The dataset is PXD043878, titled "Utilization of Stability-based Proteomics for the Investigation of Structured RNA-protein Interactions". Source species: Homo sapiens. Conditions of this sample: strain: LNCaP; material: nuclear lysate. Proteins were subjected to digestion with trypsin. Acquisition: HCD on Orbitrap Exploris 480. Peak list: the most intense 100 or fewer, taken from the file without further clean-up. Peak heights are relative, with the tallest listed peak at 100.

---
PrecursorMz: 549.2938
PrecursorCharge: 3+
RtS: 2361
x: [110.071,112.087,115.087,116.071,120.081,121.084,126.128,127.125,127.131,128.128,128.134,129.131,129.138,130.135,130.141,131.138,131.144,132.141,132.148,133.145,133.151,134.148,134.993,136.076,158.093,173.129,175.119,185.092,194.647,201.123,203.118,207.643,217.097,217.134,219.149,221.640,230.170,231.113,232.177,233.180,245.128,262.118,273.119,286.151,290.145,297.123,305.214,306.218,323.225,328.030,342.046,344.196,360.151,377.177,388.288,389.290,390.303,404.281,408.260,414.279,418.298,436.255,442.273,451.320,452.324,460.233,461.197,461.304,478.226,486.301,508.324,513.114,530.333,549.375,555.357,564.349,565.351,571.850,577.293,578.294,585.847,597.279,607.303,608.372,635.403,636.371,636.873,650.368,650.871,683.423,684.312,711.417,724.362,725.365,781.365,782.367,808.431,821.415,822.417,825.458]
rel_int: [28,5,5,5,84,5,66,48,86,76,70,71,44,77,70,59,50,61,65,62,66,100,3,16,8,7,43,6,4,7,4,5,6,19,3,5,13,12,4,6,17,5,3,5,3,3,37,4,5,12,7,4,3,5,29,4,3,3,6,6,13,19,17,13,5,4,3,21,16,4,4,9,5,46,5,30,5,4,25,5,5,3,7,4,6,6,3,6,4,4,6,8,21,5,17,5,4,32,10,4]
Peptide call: MK[TMTpro]FNPFVTSDR (confident, 99%)
Mods: a TMTpro tag on K2
Molecular formula: C68[13C]7H117N17[15N]2O20S
Monoisotopic mass: 1644.8619 Da
Precursor mass error: -1.4 ppm
Intensity explained: 74%
Neutral mass: 1644.860 Da
Residues the ladder does not order: M1-K2
Assignments:
112.087 R-NH3 immonium
120.081 F immonium
121.084 F immonium iso1
126.128 reporter
127.125 reporter
127.131 reporter
128.128 reporter
128.134 reporter
129.131 reporter
129.138 reporter
130.135 reporter
130.141 reporter
131.138 reporter
131.144 reporter
132.141 reporter
132.148 reporter
133.145 reporter
133.151 reporter
134.148 reporter
158.093 y1-NH3
175.119 y1
273.119 y2-NH3
290.145 y2
305.214 intact tag
306.218 intact tag iso1
344.196 internal PFV
360.151 y3-NH3
377.177 y3
461.197 y4-NH3
478.226 y4
564.349 b2
565.351 b2 iso1
577.293 y5
578.294 y5 iso1
683.423 a3
711.417 b3
724.362 y6
725.365 y6 iso1
808.431 b4-NH3
821.415 y7
822.417 y7 iso1
825.458 b4